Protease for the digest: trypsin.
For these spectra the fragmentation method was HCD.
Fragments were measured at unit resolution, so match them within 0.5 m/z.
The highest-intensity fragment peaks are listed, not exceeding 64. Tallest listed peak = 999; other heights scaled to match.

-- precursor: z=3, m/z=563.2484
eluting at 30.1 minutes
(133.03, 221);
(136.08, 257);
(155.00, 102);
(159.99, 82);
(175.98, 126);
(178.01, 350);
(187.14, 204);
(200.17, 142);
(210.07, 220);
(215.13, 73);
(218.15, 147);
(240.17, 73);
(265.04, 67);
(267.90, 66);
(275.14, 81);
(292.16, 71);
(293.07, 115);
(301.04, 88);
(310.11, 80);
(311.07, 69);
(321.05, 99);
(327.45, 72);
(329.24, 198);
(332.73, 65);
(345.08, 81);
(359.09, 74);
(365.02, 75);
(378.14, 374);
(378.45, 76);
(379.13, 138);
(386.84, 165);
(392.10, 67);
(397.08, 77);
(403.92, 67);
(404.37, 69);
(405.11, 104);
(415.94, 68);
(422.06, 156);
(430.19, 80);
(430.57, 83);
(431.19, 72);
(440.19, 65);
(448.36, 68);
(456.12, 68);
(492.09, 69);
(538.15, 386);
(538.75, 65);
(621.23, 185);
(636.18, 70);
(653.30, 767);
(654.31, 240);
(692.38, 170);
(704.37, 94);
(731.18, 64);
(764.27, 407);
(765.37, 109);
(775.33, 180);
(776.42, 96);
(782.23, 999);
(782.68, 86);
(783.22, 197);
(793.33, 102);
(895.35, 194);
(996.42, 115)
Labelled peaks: 218.15 [y2], 378.14 [y3], 538.15 [y4], 653.30 [y5], 782.23 [y6], 895.35 [y7], 448.36 [y7++], 996.42 [y8], 200.17 [b2], 329.24 [b3], 492.09 [b4], 621.23 [b5], 692.38 [b6], 793.33 [b7], 636.18 [y5-NH3], 764.27 [y6-H2O], 775.33 [b7-H2O], 136.08 [Y immonium], 654.31 [y5 isotope], 765.37 [y6-H2O isotope], 776.42 [b7-H2O isotope]
Sequences that fit: {"AKEYEATLEDC[Carbamidomethyl]C[Carbamidomethyl]AK": "very strong"}
Calculated monoisotopic mass: 1686.7229 Da
Precursor mass error: +0.3 ppm
Explained intensity: 54%
Cleavages seen: 11 of 13
Neutral mass: 1686.723 Da
Specificity: one end was not made by the enzyme
Order taken from the database: A1-K2, A13-K14